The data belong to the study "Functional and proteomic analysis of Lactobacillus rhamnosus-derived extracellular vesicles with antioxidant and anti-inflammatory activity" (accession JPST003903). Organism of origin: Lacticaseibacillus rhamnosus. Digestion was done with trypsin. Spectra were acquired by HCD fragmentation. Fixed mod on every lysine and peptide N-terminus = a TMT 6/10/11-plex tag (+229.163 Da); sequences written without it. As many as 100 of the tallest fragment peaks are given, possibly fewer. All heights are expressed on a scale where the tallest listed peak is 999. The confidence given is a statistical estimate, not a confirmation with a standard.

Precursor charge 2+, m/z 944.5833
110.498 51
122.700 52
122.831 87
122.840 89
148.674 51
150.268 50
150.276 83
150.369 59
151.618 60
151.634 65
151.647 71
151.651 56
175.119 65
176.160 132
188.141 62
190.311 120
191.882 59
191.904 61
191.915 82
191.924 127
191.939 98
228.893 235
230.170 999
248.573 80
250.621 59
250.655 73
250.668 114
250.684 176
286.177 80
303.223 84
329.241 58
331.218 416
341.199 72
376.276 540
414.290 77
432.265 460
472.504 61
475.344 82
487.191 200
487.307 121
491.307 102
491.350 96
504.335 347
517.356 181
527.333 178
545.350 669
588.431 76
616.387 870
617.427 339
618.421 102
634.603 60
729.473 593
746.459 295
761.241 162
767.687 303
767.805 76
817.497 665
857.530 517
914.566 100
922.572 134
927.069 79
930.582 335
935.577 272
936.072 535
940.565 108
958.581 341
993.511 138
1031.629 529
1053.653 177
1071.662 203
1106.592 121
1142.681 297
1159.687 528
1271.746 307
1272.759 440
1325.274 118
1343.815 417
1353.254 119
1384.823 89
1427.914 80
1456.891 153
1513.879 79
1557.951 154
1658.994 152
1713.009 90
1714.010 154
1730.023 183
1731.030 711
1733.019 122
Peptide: TTIALQTIAELQK - near certain
Error: +3.9 ppm
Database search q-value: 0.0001
Source protein: Protein RecA (recA, A0A7Y7UJG0)
Protein positions: 86-98
Organism: Lacticaseibacillus rhamnosus
Neutral mass: 1887.152 Da
Stretches of unproven order: none
Labelled peaks:
- y1, 376.276
- y2, 504.335
- y4, 746.459
- y5, 817.497
- y6, 930.582
- y7, 1031.629
- y8, 1159.687
- y9, 1272.759
- y10, 1343.815
- y11, 1456.891
- y12, 1557.951
- b1, 331.218
- b2, 432.265
- b3, 545.350
- b4, 616.387
- b5, 729.473
- b6, 857.530
- b7, 958.581
- b8, 1071.662
- b10, 1271.746
- b11, 1384.823
- y2-NH3, 487.307
- b3-H2O, 527.333
- b7-H2O, 940.565
- b8-H2O, 1053.653
- a1, 303.223
- a3, 517.356
- precursor-H2O++, 935.577
- precursor-NH3++, 936.072
- internal TIA, 286.177
- intact tag, 230.170